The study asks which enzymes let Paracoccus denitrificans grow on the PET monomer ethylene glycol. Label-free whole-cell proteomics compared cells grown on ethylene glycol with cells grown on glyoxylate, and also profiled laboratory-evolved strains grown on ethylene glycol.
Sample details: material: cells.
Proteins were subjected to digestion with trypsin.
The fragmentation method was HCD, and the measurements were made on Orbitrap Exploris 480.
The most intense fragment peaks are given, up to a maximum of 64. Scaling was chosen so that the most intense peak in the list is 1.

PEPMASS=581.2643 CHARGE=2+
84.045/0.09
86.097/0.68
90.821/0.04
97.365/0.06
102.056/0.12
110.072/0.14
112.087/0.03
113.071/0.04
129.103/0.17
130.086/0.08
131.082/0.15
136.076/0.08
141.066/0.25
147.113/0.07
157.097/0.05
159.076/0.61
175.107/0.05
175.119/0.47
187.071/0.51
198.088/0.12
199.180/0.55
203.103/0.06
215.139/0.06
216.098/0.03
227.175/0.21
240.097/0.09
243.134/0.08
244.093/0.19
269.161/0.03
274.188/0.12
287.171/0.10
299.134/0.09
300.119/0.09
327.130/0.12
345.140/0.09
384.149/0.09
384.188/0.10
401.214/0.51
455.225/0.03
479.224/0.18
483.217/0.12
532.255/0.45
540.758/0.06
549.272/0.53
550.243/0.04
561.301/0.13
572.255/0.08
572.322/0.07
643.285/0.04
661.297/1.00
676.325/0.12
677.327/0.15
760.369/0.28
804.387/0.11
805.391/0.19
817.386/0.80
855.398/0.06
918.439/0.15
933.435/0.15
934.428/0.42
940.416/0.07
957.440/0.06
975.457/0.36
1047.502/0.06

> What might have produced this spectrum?
GEGTGVEMPER
Conf.: 0.99

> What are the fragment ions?
m/z 175.12: y1
m/z 401.21: y3
m/z 532.26: y4
m/z 661.30: y5
m/z 760.37: y6
m/z 817.39: y7
m/z 918.44: y8
m/z 975.46: y9
m/z 187.07: b2
m/z 244.09: b3
m/z 345.14: b4
m/z 384.19: y3-NH3
m/z 643.29: y5-H2O
m/z 957.44: y9-H2O
m/z 479.22: y9-H2O(2+)
m/z 327.13: b4-H2O
m/z 384.15: b5-H2O
m/z 483.22: b6-H2O
m/z 159.08: a2
m/z 216.10: a3
m/z 572.26: prec-H2O(2+)
m/z 129.10: internal-GV-CO
m/z 157.10: internal-GV
m/z 84.05: immonium E-H2O
m/z 102.06: immonium E
m/z 112.09: immonium R-NH3